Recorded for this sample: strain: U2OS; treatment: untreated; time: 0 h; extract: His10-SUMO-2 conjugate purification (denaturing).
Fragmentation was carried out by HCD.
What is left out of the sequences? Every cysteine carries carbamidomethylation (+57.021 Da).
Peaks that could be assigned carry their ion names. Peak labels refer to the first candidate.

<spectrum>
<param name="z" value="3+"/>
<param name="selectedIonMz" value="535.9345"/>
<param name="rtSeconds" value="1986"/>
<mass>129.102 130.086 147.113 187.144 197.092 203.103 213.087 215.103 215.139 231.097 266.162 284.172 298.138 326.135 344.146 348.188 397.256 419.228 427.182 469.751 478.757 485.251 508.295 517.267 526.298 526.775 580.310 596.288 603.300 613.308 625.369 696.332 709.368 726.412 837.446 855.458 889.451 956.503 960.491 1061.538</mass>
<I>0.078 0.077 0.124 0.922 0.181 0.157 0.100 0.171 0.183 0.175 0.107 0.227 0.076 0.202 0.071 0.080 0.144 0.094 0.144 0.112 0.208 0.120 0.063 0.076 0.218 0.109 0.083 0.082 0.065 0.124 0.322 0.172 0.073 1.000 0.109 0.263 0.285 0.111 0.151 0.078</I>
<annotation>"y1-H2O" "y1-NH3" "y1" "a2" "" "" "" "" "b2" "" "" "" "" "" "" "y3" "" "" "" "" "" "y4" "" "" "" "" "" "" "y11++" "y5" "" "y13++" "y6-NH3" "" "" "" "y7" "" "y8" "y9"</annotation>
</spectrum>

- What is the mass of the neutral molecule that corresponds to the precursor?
  Evaluating 3 × (m/z − 1.00728) gives 1604.782 Da.

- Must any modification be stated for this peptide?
  No, there is none to report.

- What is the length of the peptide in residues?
  Length: 15 residues.

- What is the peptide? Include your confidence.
  TLADGSTAYIQHNSK (very strong, 99%)

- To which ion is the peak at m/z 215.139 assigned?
  mz=215.139; ion=b2; description=the first 2 residues (TL), charge 1+